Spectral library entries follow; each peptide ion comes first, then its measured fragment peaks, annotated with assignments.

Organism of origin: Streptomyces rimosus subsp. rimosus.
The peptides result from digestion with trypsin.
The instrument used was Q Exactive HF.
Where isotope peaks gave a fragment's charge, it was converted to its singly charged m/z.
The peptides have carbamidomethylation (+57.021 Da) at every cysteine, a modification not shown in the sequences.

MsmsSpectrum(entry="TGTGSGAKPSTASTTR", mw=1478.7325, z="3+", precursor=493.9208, mz_values=[430.242, 543.300, 820.416, 381.172, 129.103, 466.261, 175.119, 380.169, 253.113, 252.110, 159.077, 331.220, 394.712, 110.071, 324.148, 131.081, 166.114, 449.232, 578.295, 464.243, 403.217, 364.143, 526.278, 577.799, 610.810, 112.087, 535.286, 191.097, 788.409, 191.079, 636.329, 437.212, 543.294, 444.211, 209.102, 331.125, 611.304, 259.140, 791.633, 313.211, 106.049, 173.129, 1171.800, 485.257, 1481.025, 723.358, 582.302, 641.296, 200.139, 244.092, 410.713, 426.015, 438.490, 106.042, 198.087, 252.152, 363.143, 276.167, 309.164, 262.149, 147.113, 299.577, 325.513, 272.128], intensity_values=[100, 41, 40, 40, 33, 17, 16, 16, 15, 14, 13, 13, 9, 9, 8, 7, 6, 6, 6, 6, 6, 6, 5, 5, 5, 5, 4, 4, 4, 4, 4, 4, 4, 4, 3, 3, 3, 3, 3, 3, 3, 3, 3, 3, 2, 2, 2, 2, 2, 2, 2, 2, 2, 2, 2, 2, 2, 2, 2, 2, 2, 2, 2, 2], annotation=["", "", "y8", "", "", "", "y1", "", "", "", "b2", "", "", "", "", "a2", "", "", "", "y4", "", "", "", "", "y13^2", "Imm-R-17", "y5", "", "", "", "y6", "", "", "", "", "", "", "y2-17", "", "", "", "", "", "", "", "y7", "y12^2", "", "", "", "y8^2", "", "", "", "", "", "", "y2", "", "", "", "", "", ""])
How sure: very likely